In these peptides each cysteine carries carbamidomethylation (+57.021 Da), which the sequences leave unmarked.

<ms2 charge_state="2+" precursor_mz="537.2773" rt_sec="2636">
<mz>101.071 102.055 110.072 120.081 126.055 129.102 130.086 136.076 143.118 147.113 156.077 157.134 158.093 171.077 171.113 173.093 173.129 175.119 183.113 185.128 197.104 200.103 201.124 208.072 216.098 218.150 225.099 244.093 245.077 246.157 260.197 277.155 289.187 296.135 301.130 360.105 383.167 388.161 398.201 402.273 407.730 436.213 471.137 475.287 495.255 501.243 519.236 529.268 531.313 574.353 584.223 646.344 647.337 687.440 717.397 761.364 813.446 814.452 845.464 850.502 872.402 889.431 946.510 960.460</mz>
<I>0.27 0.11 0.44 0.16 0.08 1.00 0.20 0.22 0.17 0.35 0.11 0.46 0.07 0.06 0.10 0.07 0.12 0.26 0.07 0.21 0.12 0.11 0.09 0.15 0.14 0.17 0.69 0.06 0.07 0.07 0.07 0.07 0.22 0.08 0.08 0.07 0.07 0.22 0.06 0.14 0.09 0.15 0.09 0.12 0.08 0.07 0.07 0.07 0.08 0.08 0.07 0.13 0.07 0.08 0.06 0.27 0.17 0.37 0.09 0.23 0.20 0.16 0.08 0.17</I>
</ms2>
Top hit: LAQDDELAAK (secure)
Modifications: none
Calculated mass: 1072.5401 Da
Matched intensity: 43%
Bonds covered: 9 of 9
Peak identities: 101.071 (Imm-Q), 102.055 (Imm-E), 129.102 (y1-H2O), 130.086 (y1-NH3), 147.113 (y1), 157.134 (a2), 185.128 (b2), 201.124 (y2-NH3), 218.150 (y2), 289.187 (y3), 360.105 (internal-DDE), 402.273 (y4), 436.213 (y8-H2O++), 531.313 (y5), 646.344 (y6), 761.364 (y7), 872.402 (y8-NH3), 889.431 (y8), 960.460 (y9)

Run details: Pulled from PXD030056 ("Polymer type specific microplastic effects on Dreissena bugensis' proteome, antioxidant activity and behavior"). The sample is from Dreissena rostriformis bugensis. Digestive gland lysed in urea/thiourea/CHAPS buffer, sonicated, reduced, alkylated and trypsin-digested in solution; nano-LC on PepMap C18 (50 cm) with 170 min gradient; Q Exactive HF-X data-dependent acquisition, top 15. Sample details: material: digestive gland. The enzyme used for digestion was trypsin. Acquisition instrument: Q Exactive HF-X.